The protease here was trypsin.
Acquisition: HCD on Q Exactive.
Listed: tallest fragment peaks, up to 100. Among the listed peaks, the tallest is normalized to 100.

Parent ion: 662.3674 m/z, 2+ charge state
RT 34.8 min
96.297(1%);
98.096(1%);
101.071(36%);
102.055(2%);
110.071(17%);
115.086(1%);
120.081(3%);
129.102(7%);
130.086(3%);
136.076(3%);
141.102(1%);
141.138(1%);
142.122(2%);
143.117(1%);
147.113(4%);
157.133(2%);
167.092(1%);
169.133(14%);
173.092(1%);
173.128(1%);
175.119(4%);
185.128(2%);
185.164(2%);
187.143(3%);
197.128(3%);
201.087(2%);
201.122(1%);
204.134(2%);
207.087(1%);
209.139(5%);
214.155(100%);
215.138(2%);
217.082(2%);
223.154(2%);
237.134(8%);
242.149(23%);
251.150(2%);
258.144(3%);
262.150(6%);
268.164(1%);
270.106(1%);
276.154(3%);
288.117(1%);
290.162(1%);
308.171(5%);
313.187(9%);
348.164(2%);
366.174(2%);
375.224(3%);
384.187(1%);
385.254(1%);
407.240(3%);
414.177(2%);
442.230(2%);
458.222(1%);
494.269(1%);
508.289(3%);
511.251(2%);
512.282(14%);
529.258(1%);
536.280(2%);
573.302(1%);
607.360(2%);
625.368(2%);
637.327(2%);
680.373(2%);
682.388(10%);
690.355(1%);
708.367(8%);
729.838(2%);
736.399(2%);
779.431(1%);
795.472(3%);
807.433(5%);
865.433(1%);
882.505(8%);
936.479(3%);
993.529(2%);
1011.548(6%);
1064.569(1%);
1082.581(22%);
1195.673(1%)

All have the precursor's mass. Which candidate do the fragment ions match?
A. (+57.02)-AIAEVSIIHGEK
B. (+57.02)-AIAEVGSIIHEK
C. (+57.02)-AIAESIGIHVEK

Best fit: C
Matched b and y fragment ions: 9 for A, 9 for B and 15 for C.

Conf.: 0.85
Matched peaks: 101.071 is a1+; 102.055 is immonium E; 110.071 is immonium H; 129.102 is y1-H2O+; 130.086 is y1-NH3+; 147.113 is y1+; 157.133 is internal IA-CO; 173.092 is internal AE-CO; 173.128 is internal SI-CO; 185.128 is internal IA; 201.087 is internal AE; 201.122 is internal SI; 209.139 is internal HV-CO; 214.155 is a2+; 217.082 is internal ES; 223.154 is internal IH-CO; 237.134 is internal HV; 242.149 is b2+; 251.150 is internal IH; 258.144 is y2-H2O+; 270.106 is internal AES-H2O; 276.154 is y2+; 288.117 is internal AES; 308.171 is internal GIH; 313.187 is b3+; 348.164 is internal HVE-H2O; 366.174 is internal HVE; 375.224 is y3+; 407.240 is internal GIHV; 442.230 is b4+; 494.269 is y4-H2O+; 511.251 is b5-H2O+; 512.282 is y4+; 529.258 is b5+; 607.360 is y5-H2O+; 625.368 is y5+; 682.388 is y6+; 795.472 is y7+; 882.505 is y8+; 993.529 is y9-H2O+; 1011.548 is y9+; 1064.569 is y10-H2O+; 1082.581 is y10+; 1195.673 is y11+